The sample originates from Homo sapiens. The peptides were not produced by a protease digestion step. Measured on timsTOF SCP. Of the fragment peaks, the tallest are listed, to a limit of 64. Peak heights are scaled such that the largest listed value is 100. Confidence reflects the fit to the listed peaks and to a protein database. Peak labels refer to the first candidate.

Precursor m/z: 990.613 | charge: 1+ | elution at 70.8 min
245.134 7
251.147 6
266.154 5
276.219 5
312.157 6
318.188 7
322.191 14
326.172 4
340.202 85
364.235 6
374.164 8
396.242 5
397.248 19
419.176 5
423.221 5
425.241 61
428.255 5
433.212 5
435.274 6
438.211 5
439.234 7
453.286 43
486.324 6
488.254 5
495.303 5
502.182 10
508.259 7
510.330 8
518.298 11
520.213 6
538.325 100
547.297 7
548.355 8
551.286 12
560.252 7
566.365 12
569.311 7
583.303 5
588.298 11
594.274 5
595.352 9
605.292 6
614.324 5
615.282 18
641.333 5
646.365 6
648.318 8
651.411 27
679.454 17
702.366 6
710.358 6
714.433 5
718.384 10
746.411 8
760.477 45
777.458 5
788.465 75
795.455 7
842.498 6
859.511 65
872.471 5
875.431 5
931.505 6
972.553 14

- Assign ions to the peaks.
  251.147: internal-LH, 312.157: b3, 322.191: y3-H2O, 340.202: y3, 364.235: internal-LLH, 397.248: a4, 425.241: b4, 435.274: y4-H2O, 453.286: y4, 510.330: a5, 538.325: b5, 566.365: y5, 651.411: b6, 679.454: y6, 760.477: a7, 788.465: b7, 859.511: b8

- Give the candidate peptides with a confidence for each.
  (pyro)-QTVLLLHAL
Confidence: 99%
Close rivals: none close